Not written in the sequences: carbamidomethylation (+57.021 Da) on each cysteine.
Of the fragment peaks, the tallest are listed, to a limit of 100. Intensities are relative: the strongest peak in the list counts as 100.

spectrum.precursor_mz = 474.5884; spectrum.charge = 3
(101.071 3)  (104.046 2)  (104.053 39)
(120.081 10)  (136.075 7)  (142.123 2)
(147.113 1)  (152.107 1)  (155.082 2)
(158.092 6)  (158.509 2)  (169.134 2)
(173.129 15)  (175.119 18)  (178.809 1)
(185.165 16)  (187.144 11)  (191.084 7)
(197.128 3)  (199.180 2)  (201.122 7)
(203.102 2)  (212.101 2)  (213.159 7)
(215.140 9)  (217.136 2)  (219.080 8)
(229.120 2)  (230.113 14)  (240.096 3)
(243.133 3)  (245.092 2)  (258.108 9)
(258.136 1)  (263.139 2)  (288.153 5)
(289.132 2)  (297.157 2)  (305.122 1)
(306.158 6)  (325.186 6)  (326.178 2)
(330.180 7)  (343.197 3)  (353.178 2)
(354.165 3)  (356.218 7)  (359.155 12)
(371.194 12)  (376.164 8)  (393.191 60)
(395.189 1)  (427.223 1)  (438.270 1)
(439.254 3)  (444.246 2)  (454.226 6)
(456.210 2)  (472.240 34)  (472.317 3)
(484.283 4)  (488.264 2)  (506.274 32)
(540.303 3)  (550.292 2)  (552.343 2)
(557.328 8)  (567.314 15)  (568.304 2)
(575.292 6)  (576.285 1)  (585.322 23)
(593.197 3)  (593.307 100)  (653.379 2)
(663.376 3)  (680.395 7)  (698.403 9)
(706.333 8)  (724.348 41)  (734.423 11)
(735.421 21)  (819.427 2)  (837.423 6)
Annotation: 175.119 y1 +R | 306.158 y2 +M | 393.191 y3 +S | 506.274 y4 +L | 593.307 y5 +S | 297.157 y5^2 | 724.348 y6 +M | 837.423 y7 +L | 215.140 b2 +LT | 343.197 b3 +Q | 472.240 b4 +E | 585.322 b5 +L | 698.403 b6 +L | 158.092 y1-NH3 | 289.132 y2-NH3 | 376.164 y3-NH3 | 488.264 y4-H2O | 575.292 y5-H2O | 576.285 y5-NH3 | 288.153 y5-H2O^2 | 706.333 y6-H2O | 354.165 y6-NH3^2 | 819.427 y7-H2O | 197.128 b2-H2O | 325.186 b3-H2O | 454.226 b4-H2O | 567.314 b5-H2O | 680.395 b6-H2O | 187.144 a2 | 444.246 a4 | 557.328 a5 | 173.129 int. SL-CO | 191.084 int. MS-CO | 201.122 int. SL | 212.101 int. TQ-H2O | 219.080 int. MS | 230.113 int. TQ | 240.096 int. QE-H2O | 243.133 int. EL | 258.108 int. QE | 353.178 int. QEL-H2O | 356.218 int. ELL | 359.155 int. TQE | 371.194 int. QEL | 101.071 imm. Q | 104.053 imm. M
Proposed peptide: LTQELLMSLSMR
Assignment confidence: 99%
Not ruled out: none
Chemical formula: C60H108N16O19S2 | Calculated mass: 1420.7418 Da | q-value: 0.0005 | From protein: Uncharacterized protein (PSYICH_LOCUS665, A0A9P0CKB1) | Location: 120-131 | Taxon: Psylliodes chrysocephalus | Precursor neutral mass: 1420.743 Da

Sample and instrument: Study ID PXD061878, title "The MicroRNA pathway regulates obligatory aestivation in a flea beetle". Sample source (organism): Psylliodes chrysocephalus. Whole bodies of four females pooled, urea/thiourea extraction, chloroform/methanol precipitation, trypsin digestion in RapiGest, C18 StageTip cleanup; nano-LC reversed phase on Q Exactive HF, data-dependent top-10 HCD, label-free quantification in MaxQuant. Recorded for this sample: material: whole body, adult females (pool of 4). Protease for the digest: trypsin. Method used for fragmentation: HCD.